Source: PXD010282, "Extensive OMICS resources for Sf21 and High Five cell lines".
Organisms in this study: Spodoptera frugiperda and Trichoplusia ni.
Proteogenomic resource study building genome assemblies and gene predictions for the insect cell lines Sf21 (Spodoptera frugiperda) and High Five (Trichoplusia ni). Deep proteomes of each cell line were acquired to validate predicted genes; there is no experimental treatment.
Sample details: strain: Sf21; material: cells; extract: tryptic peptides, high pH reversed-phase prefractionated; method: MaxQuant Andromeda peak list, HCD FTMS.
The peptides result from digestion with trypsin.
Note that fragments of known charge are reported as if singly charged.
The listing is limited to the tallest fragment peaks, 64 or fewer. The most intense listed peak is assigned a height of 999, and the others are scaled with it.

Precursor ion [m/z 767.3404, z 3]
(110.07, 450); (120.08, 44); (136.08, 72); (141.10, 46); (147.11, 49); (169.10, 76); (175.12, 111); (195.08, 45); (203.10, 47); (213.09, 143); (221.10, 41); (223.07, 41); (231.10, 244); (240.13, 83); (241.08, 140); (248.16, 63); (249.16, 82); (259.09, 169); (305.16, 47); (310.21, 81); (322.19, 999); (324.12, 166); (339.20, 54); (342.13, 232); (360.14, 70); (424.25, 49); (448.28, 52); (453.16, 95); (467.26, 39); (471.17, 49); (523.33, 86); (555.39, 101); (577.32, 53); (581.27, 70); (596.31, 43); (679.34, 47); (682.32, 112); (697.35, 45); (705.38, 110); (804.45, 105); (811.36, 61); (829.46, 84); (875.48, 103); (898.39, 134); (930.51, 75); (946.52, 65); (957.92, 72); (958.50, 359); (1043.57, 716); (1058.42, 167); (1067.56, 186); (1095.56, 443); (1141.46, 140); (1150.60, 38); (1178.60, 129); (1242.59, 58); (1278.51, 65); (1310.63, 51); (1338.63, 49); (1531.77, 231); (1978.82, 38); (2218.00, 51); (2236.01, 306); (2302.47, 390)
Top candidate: LYDRPLAEHM[Oxidation]C[Carbamidomethyl]SETSGDFR 99%
PTMs: oxidation on M10 and carbamidomethylation on C11
Calculated mass: 2298.9998 Da
Measured neutral mass: 2298.999 Da
Order not shown by the fragments: L1-A7, S15-D17
Peak assignments: 322.19 is y2, 110.07 is imm. H, 1095.56 is b9, 958.50 is b8, 1067.56 is a9, 1058.42 is y9, 1141.46 is y10-CH4SO, 898.39 is y8, 1178.60 is b10-CH4SO, 682.32 is y6, 175.12 is y1, 829.46 is b7, 249.16 is a2, 930.51 is a8, 136.08 is imm. Y, 581.27 is y5, 1278.51 is y11-CH4SO, 811.36 is y7, 1242.59 is b10, 1338.63 is b11-CH4SO, 305.16 is y2-NH3, 120.08 is imm. F, 1978.82 is b17